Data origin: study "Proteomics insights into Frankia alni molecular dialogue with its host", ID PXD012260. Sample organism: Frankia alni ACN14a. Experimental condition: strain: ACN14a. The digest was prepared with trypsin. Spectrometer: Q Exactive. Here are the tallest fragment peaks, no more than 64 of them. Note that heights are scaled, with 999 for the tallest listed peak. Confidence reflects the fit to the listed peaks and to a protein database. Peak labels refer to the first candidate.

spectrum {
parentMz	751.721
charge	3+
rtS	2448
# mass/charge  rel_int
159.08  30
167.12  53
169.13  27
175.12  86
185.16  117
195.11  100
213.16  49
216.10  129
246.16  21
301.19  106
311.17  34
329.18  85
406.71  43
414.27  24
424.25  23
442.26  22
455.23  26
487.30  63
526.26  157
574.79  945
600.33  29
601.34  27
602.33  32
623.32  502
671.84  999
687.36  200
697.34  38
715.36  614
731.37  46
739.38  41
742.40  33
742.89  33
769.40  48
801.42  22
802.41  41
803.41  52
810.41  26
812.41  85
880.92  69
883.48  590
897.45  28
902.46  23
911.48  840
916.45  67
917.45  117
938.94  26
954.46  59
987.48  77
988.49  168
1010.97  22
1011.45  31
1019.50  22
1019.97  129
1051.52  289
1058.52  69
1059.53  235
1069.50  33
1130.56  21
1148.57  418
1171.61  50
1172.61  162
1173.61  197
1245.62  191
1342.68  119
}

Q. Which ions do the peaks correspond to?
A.
m/z 175.12: y1+ +R
m/z 739.38: y7+
m/z 810.41: y8+ +A
m/z 897.45: y9+ +S
m/z 954.46: y10+ +G
m/z 1051.52: y11+ +P
m/z 526.26: y11++
m/z 1148.57: y12+ +P
m/z 574.79: y12++
m/z 1245.62: y13+ +P
m/z 623.32: y13++
m/z 1342.68: y14+ +P
m/z 671.84: y14++
m/z 600.33: b6+
m/z 715.36: b7+ +D
m/z 812.41: b8+ +P
m/z 406.71: b8++
m/z 911.48: b9+ +V
m/z 1130.56: y12-H2O+
m/z 697.34: b7-H2O+
m/z 687.36: a7+
m/z 883.48: a9+
m/z 159.08: internal-SA
m/z 167.12: internal-PP-CO
m/z 195.11: internal-PP
m/z 216.10: internal-GSA

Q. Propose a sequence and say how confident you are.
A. GRVVGMDPVPPPPGSASSFAATR - very strong, 99%

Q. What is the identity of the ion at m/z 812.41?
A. Peak at m/z 812.41, assigned b8+: the first 8 residues (GRVVGMDP), charge 1+.

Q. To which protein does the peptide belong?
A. Elongation factor G (FRAAL2131, Q0RNV6), residues 666 to 688.

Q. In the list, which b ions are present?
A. b6, b7, b8 and b9.

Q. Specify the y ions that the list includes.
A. y1, y7, y8, y9, y10, y11, y12, y13 and y14.